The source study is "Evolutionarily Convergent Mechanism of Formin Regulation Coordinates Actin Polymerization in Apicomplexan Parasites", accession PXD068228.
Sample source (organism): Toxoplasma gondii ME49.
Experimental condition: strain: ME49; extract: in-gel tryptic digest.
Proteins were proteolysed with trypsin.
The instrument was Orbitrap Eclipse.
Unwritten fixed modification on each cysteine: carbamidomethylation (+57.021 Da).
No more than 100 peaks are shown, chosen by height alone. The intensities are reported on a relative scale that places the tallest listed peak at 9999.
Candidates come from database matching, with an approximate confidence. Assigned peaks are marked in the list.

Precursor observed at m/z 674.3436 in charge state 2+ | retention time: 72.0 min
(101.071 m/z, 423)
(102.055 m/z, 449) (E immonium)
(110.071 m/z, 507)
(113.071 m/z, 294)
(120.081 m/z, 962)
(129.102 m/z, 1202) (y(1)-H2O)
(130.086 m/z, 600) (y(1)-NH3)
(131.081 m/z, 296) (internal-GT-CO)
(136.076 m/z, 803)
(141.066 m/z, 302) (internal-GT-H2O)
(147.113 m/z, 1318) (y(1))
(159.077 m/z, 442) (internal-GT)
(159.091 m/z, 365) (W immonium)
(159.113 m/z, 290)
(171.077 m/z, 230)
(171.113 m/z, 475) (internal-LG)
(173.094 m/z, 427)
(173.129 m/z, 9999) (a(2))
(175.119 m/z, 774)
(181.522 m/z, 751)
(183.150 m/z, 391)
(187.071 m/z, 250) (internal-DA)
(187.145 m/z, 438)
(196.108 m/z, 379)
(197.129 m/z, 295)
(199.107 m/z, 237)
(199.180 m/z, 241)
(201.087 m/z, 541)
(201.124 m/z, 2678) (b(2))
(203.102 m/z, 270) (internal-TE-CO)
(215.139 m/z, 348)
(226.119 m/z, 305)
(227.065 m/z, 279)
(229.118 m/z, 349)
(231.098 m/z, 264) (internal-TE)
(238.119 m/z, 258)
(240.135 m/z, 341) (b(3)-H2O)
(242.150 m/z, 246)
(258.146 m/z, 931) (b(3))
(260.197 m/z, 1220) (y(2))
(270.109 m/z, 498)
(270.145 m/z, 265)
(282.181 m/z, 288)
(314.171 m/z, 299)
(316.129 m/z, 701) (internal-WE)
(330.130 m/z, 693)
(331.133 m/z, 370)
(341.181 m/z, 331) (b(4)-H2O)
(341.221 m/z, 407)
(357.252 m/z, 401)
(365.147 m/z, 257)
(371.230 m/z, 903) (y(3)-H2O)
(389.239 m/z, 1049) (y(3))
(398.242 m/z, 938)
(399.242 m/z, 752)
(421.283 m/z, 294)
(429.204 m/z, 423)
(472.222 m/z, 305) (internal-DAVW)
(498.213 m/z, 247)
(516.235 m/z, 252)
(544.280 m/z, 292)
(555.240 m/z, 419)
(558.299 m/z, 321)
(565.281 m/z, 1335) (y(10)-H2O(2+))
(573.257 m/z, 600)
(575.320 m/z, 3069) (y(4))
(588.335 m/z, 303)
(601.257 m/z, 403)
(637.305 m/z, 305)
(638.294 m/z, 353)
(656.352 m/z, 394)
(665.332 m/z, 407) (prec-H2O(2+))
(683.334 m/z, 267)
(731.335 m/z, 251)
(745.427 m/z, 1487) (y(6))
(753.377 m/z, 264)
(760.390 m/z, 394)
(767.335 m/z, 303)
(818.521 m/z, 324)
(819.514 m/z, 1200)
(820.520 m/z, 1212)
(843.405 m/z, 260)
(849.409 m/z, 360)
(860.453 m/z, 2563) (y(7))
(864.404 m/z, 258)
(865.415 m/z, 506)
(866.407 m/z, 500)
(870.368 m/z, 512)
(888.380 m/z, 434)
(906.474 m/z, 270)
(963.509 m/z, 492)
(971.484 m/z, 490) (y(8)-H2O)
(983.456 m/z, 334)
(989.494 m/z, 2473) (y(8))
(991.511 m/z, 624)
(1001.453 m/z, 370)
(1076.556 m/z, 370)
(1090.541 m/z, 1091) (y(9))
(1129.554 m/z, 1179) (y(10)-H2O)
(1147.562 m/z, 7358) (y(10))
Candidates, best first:
1. SLGTEDAVWEIK - 0.99
Precursor error: +0.6 ppm | Share of listed intensity explained: 61% | Cleavages seen: 9 of 11 | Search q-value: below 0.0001 | Protein: Variable surface lipoprotein (TGME49_306350, S8EVK4) | Organism: Toxoplasma gondii | Order not shown by the fragments: S1-L2, A7-V8